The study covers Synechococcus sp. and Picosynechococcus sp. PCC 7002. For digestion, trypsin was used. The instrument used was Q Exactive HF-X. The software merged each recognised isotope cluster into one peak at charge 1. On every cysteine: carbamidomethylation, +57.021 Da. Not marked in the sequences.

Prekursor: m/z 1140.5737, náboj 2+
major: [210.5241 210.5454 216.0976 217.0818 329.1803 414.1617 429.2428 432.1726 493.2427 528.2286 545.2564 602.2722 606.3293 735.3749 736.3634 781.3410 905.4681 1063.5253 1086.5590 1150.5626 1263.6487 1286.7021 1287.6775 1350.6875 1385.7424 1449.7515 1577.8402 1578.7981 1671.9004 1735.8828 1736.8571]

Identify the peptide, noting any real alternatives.
SETNIGTGAVSISSAAVELAQM[Oxidation]K
Conf.: 0.99

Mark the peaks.
internal-TN (216.0976), b2+ (217.0818), internal-TNI (329.1803), b4-H2O+ (414.1617), y4-CH4SO+ (429.2428), b4+ (432.1726), y4+ (493.2427), b5-NH3+ (528.2286), b5+ (545.2564), b6+ (602.2722), y5+ (606.3293), y6+ (735.3749), y8+ (905.4681), y10+ (1063.5253), y11+ (1150.5626), y12+ (1263.6487), y13+ (1350.6875), y14+ (1449.7515), y16+ (1577.8402), y18+ (1735.8828)

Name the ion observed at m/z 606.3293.
Peak at m/z 606.3293, assigned y5+: the last 5 residues (LAQMK), charge 1+.

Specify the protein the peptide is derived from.
Glutamyl-tRNA reductase (hemA, B1XLK6, Picosynechococcus sp.), residues 154 to 176.

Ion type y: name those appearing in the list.
y4, y5, y6, y8, y10, y11, y12, y13, y14, y16 and y18.

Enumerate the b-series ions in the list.
b2, b4, b5 and b6.